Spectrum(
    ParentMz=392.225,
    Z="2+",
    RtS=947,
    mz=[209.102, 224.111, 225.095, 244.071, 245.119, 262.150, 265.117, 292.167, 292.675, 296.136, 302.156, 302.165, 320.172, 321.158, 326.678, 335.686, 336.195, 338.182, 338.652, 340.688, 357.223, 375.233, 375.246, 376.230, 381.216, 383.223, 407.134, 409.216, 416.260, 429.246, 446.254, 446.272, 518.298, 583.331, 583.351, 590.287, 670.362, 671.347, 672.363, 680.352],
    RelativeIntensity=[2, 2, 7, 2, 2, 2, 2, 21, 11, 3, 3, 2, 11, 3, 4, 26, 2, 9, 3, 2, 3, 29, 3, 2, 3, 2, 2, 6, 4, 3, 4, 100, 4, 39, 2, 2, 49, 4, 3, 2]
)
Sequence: LSHAISR (prob. 99%)
Calculated mass: 782.4399 Da
Cleavages seen: 5 of 6
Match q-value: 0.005
Protein match: Actin, cytoplasmic 2 (NEF87_003313, A0ABY6HUK8)
Protein's organism: Candidatus Lokiarchaeum
Observed mass: 782.435 Da
Cleavage: one end was not made by the enzyme
Residues the ladder does not order: S6-R7
Explained peaks: {"internal HA": 209.10, "y2": 262.15, "y5(2+)": 292.17, "internal SHA": 296.14, "b3-H2O": 320.17, "y6-H2O(2+)": 326.68, "y6(2+)": 335.69, "b3": 338.18, "y3-H2O": 357.22, "y3": 375.23, "precursor-H2O(2+)": 383.22, "b4": 409.22, "y4-NH3": 429.25, "y4": 446.27, "y5": 583.33, "y6": 670.36}

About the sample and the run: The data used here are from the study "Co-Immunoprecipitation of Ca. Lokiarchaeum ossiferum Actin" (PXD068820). Sampled organism(s): Candidatus Lokiarchaeum ossiferum. The study asks which proteins interact with the archaeal actin homologue (Lokiactin) in the Asgard archaeon Candidatus Lokiarchaeum ossiferum, as part of work on actin-dependent protrusion dynamics and crawling motility. Formaldehyde-crosslinked enrichment cultures were lysed, and Lokiactin complexes were immunoprecipitated with an anti-Lokiactin antibody, with IgG beads as the negative control, in replicate pull-downs. The sample: material: formaldehyde-crosslinked cell lysate; treatment: anti-Lokiactin antibody pull-down; extract: immunoprecipitation, on-bead digest. enzyme=trypsin. These spectra were measured on timsTOF HT.